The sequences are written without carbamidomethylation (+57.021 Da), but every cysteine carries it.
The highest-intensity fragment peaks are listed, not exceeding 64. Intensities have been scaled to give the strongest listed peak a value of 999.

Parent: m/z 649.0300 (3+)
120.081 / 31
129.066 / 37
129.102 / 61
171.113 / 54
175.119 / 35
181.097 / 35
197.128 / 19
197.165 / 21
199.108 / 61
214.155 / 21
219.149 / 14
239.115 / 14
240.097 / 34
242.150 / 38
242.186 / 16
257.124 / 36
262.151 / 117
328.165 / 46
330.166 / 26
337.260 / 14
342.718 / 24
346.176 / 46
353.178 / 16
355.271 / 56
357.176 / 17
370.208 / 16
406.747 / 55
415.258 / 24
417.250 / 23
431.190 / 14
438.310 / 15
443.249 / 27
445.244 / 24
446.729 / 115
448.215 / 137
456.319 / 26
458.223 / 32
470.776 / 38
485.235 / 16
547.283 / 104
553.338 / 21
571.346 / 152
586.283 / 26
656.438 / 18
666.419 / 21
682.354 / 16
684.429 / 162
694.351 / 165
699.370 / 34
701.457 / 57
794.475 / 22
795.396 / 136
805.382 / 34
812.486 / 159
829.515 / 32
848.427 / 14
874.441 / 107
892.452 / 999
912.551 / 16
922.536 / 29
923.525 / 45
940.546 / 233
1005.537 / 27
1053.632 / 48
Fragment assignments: 175.119 [y1 +R], 262.151 [y2 +S], 448.215 [y4 +GE], 547.283 [y5 +V], 694.351 [y6 +F], 795.396 [y7 +T], 892.452 [y8 +P], 446.729 [y8^2+], 1005.537 [y9 +I], 242.186 [b2 +KL], 355.271 [b3 +L], 456.319 [b4 +T], 571.346 [b5 +D], 684.429 [b6 +L], 342.718 [b6^2+], 812.486 [b7 +Q], 406.747 [b7^2+], 940.546 [b8 +Q], 470.776 [b8^2+], 1053.632 [b9 +I], 431.190 [y4-NH3], 874.441 [y8-H2O], 337.260 [b3-H2O], 438.310 [b4-H2O], 553.338 [b5-H2O], 666.419 [b6-H2O], 794.475 [b7-H2O], 922.536 [b8-H2O], 923.525 [b8-NH3], 656.438 [a6], 912.551 [a8], 171.113 [int(PT-CO)], 181.097 [int(PT-H2O)], 199.108 [int(PT)], 214.155 [int(LQ-CO)], 242.150 [int(LQ)], 257.124 [int(QQ)], 328.165 [int(PTF-H2O)], 330.166 [int(LTD)], 346.176 [int(PTF)], 357.176 [int(DLQ)], 370.208 [int(LQQ)], 443.249 [int(LLTD)], 445.244 [int(PTFV)], 458.223 [int(TDLQ)], 485.235 [int(DLQQ)], 120.081 [immonium F]
Best candidate: KLLTDLQQIPTFVGESR
Est. probability: 99%
Modified residues: none
Chemical formula: C87H145N23O27
Calculated monoisotopic mass: 1944.0680 Da
Precursor error: +0.1 ppm
Cleavages seen: 14 of 16
Residues whose order the peaks leave open: K1-L2, G14-E15

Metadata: Sample conditions: run type: standard. These are HCD spectra. The peptides are synthetic standards.